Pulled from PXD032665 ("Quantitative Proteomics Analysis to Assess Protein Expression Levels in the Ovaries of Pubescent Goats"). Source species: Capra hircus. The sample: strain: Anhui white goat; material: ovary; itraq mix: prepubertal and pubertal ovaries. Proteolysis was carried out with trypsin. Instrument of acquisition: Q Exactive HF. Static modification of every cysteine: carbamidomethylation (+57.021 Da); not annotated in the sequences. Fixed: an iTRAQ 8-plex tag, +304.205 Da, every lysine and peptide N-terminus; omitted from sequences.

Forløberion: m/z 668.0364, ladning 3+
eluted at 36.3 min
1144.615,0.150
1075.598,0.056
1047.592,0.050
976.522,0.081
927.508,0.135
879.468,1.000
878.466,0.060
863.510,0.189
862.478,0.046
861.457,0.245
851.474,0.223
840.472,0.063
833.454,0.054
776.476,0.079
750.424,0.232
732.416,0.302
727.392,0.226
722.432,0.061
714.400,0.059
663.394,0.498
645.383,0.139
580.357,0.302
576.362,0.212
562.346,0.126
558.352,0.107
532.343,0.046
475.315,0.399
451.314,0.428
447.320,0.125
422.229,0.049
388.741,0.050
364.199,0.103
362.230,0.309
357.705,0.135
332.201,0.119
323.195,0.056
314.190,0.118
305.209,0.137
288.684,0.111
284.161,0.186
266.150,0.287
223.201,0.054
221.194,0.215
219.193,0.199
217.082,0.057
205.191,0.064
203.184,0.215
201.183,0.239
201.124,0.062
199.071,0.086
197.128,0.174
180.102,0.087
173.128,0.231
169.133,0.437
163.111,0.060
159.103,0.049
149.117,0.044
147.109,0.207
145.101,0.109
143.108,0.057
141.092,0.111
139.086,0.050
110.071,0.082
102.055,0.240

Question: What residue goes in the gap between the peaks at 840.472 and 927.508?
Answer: The gap comes to 87.036. The residue that fits is serine (S), residue mass 87.032.

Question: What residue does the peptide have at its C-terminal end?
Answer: The residue is lysine (K).

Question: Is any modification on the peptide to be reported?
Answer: Yes, the peptide carries oxidation on M11.

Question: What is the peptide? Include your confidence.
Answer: GLTSSEPVSIM[Oxidation]EK, 0.99

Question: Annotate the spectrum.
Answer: 102.06 Imm-E, 169.13 internal PV-CO, 173.13 internal SI-CO, 197.13 internal PV, 199.07 internal SE-H2O, 201.12 internal SI, 217.08 internal SE, 266.15 internal PVS-H2O, 284.16 internal PVS, 305.21 intact tag, 332.20 y3-CH4SO 2+, 362.23 b1, 364.20 y3 2+, 447.32 a2, 451.31 y1, 475.32 b2, 558.35 b3-H2O, 562.35 y2-H2O, 576.36 b3, 580.36 y2, 645.38 b4-H2O, 663.39 b4, 722.43 a5, 727.39 y3, 732.42 b5-H2O, 750.42 b5, 776.48 y4-CH4SO, 840.47 y4, 851.47 a6, 861.46 b6-H2O, 863.51 y5-CH4SO, 879.47 b6, 927.51 y5, 976.52 b7, 1144.62 b9-H2O

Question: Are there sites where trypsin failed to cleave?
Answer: No.